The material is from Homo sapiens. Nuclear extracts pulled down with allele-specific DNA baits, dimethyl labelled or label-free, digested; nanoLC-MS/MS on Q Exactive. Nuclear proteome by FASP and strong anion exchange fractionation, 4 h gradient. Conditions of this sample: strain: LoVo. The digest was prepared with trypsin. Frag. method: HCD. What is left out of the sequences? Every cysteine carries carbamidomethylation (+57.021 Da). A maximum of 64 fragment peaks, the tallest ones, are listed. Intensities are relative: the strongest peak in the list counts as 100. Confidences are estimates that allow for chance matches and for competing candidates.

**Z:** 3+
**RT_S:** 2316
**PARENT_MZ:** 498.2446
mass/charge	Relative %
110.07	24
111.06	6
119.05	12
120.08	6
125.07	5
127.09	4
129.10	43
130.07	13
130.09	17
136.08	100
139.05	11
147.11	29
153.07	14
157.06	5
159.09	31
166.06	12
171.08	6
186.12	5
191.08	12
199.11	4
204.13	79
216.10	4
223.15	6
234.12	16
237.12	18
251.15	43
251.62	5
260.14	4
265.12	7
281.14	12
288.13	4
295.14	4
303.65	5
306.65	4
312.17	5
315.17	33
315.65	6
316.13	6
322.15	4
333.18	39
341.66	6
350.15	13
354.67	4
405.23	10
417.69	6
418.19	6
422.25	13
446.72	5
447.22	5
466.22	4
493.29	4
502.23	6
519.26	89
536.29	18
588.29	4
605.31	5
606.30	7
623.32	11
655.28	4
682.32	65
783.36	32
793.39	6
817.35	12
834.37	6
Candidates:
#1 [Carbamyl]-IHKNSSTYWEGK (probable)
#2 IHK[Carbamyl]NSSTYWEGK (unlikely)
PTMs: carbamylation on the N-terminus
Calculated monoisotopic mass: 1491.7106 Da
Source protein: Threonine--tRNA ligase 1, cytoplasmic (TARS1, P26639)
Taxon: Homo sapiens
Measured neutral mass: 1491.712 Da
Order not fixed by the main ion series: I1-K3
Peak assignments, assuming the first: 110.07 [imm. H]; 129.10 [a1]; 130.09 [y1-NH3]; 136.08 [imm. Y]; 147.11 [y1]; 159.09 [imm. W]; 186.12 [y2-H2O]; 204.13 [y2]; 237.12 [internal TY-CO]; 251.62 [y4-NH3++]; 260.14 [y4++]; 265.12 [internal TY]; 288.13 [internal WE-CO]; 303.65 [b5-NH3++]; 312.17 [b5++]; 315.17 [y3-H2O]; 316.13 [internal WE]; 322.15 [internal YW-CO]; 333.18 [y3]; 341.66 [y5++]; 350.15 [internal YW]; 405.23 [b3-NH3]; 422.25 [b3]; 502.23 [y4-NH3]; 519.26 [y4]; 536.29 [b4]; 605.31 [b5-H2O]; 606.30 [b5-NH3]; 623.32 [b5]; 682.32 [y5]; 783.36 [y6]; 793.39 [b7-H2O]